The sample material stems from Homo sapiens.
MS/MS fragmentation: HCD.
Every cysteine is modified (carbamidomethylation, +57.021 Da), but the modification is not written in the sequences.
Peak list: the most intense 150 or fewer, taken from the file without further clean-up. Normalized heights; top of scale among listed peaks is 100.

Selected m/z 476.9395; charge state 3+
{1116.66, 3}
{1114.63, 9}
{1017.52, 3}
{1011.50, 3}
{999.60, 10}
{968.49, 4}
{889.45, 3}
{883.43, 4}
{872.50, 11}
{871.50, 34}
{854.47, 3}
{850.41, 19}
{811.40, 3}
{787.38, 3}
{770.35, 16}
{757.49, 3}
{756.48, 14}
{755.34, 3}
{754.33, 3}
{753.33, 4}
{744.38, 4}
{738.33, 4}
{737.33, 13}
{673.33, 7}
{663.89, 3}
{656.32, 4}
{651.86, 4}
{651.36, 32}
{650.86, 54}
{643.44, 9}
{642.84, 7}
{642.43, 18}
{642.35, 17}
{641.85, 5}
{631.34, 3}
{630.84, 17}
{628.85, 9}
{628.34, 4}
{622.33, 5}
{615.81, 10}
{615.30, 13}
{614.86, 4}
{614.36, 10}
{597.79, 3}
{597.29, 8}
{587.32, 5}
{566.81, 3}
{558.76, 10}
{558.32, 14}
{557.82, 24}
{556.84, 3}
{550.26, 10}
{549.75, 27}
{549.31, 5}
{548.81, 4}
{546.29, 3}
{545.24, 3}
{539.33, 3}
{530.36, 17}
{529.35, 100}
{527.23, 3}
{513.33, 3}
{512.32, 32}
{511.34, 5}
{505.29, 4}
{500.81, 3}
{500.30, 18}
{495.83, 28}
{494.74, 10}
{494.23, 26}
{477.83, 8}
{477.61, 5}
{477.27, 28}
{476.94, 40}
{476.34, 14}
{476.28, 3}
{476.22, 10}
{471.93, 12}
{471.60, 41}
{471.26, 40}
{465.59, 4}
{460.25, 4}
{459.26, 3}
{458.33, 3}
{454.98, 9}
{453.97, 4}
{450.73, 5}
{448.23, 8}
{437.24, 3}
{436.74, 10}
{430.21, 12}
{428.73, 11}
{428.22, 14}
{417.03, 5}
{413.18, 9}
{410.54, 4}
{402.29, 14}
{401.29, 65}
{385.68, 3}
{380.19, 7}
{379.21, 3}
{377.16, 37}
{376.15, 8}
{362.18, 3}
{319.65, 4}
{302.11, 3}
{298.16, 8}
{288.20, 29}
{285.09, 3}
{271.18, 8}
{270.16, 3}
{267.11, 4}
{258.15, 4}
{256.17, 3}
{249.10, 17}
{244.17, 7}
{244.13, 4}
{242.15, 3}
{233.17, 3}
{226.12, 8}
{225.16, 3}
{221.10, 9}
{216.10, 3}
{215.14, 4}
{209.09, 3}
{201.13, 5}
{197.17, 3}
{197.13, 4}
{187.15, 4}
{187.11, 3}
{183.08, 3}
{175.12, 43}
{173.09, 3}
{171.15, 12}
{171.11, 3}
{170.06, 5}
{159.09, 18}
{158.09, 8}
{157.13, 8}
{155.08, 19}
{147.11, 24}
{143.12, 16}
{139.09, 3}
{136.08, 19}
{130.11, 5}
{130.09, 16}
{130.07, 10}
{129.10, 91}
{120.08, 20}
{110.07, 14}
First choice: KWDKDNLQILR [99%]
Calculated monoisotopic mass: 1427.7885 Da
Precursor mass error: +5.7 ppm
Matched intensity: 51%
Protein: N-alpha-acetyltransferase 15, NatA auxiliary subunit (NAA15, Q9BXJ9)
Protein positions: 108-118
Precursor neutral mass: 1427.797 Da
Stretches of unproven order: none
Fragment assignments:
m/z 158.09: b2(2+)
m/z 159.09: immonium W
m/z 175.12: y1
m/z 242.15: int(LQ)
m/z 244.13: int(DK)
m/z 271.18: y2-17
m/z 288.20: y2
m/z 298.16: b2-17
m/z 302.11: int(WD)
m/z 385.68: b6-17(2+)
m/z 401.29: y3
m/z 402.29: y3 iso1
m/z 413.18: b3-17
m/z 430.21: b3
m/z 450.73: b7(2+)
m/z 471.26: precursor-17(3+)
m/z 471.60: precursor-17(3+) iso1
m/z 471.93: precursor-17(3+) iso2
m/z 476.94: precursor(3+)
m/z 477.27: precursor(3+) iso1
m/z 477.61: precursor(3+) iso2
m/z 500.30: y8(2+)
m/z 500.81: y8(2+) iso1
m/z 511.34: y4-18
m/z 512.32: y4-17
m/z 513.33: y4-17 iso1
m/z 529.35: y4
m/z 530.36: y4 iso1
m/z 545.24: int(WDKD)
m/z 548.81: y9-18(2+)
m/z 549.31: y9-17(2+)
m/z 557.82: y9(2+)
m/z 558.32: y9(2+) iso1
m/z 641.85: y10-18(2+)
m/z 642.35: y10-17(2+)
m/z 642.43: y5
m/z 643.44: y5 iso1
m/z 650.86: y10(2+)
m/z 651.36: y10(2+) iso1
m/z 651.86: y10(2+) iso2
m/z 673.33: b5
m/z 756.48: y6
m/z 770.35: b6-17
m/z 787.38: b6
m/z 871.50: y7
m/z 872.50: y7 iso1
m/z 883.43: b7-17
m/z 999.60: y8
m/z 1011.50: b8-17
m/z 1114.63: y9